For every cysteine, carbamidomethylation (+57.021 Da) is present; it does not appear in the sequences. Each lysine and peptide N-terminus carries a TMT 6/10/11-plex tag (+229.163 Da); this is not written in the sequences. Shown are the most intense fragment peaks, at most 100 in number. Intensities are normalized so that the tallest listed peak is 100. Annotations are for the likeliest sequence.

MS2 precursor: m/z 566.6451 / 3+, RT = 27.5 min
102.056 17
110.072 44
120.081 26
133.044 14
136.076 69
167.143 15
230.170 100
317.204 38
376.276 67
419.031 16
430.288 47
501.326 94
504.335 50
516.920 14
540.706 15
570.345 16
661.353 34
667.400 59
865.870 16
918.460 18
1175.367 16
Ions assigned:
m/z 376.276: y1
m/z 504.335: y2
m/z 667.400: y3
m/z 317.204: b1
m/z 430.288: b2
m/z 501.326: b3
m/z 661.353: b4
m/z 918.460: b6
m/z 102.056: E immonium
m/z 133.044: C(cam) immonium
m/z 136.076: Y immonium
m/z 230.170: whole tag
Possible sequences:
#1 SIACEQLYQK (very strong)
Precursor error: -5.2 ppm
Matched intensity: 77%
Bond coverage: 8 of 9
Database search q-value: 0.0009
Species: Danio rerio
Order taken from the database: E5-Q6

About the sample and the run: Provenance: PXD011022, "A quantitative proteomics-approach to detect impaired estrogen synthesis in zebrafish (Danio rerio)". Origin (species): Danio rerio. Conditions of this sample: material: testis; time: 21 days exposure. For digestion, trypsin was used. What were the spectra measured on? Q Exactive.